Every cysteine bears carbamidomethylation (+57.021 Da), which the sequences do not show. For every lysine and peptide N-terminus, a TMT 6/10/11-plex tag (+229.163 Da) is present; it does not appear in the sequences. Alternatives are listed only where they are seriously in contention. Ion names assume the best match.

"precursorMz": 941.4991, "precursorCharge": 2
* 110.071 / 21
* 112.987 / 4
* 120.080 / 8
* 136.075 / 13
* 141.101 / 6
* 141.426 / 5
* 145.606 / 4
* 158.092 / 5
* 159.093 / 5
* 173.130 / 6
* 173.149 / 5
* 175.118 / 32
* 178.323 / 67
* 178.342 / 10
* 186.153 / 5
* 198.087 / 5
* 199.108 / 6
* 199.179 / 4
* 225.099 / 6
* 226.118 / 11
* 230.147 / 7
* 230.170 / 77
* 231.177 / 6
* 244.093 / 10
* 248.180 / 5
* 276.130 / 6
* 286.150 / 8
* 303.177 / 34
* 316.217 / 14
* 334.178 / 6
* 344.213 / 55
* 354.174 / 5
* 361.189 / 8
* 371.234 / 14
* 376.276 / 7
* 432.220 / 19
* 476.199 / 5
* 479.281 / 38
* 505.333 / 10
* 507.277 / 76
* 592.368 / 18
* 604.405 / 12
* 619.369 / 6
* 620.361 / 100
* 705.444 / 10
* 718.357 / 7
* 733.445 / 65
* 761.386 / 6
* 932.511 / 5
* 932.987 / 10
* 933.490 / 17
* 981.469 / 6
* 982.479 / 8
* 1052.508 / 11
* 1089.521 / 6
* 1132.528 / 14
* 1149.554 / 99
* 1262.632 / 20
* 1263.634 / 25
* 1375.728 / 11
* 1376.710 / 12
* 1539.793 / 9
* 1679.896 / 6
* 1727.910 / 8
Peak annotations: 175.118 (y1+), 303.177 (y2+), 432.220 (y3+), 761.386 (y6+), 981.469 (y8+), 1052.508 (y9+), 1149.554 (y10+), 1262.632 (y11+), 1375.728 (y12+), 344.213 (b1+), 507.277 (b2+), 620.361 (b3+), 733.445 (b4+), 158.092 (y1-NH3+), 286.150 (y2-NH3+), 1132.528 (y10-NH3+), 316.217 (a1+), 479.281 (a2+), 592.368 (a3+), 932.987 (precursor-NH3++), 226.118 (PAG internal), 136.075 (imm(Y)), 230.170 (cleaved tag), 933.490 (precursor-NH3++ 13C), 1263.634 (y11+ 13C)
Proposed peptides:
1) NYLLPAGYSLEEQR	near certain, 99%
Modified residues: only the fixed ones; Precursor error: +0.1 ppm; Share of listed intensity explained: 69%; Cleavages seen: 10 of 13; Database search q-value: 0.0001; From protein: TP53-binding protein 1 (TP53BP1, Q12888); Location: 1845-1858; Taxon: Homo sapiens; Residues whose order the peaks leave open: G7-Y8, S9-E11

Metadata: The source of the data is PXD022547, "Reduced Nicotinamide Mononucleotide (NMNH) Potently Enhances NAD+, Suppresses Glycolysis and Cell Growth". Organism of origin: Homo sapiens. Proteins extracted in 8 M urea, reduced, alkylated, trypsin digested 14 h, TMT sixplex labelled, pooled, desalted, HPLC fractionated; nano-LC-MS/MS on Orbitrap Fusion Lumos in data-dependent acquisition. Recorded for this sample: material: cultured cells. The proteins underwent trypsin digestion. The fragmentation method was HCD, and the measurements were made on Orbitrap Fusion Lumos.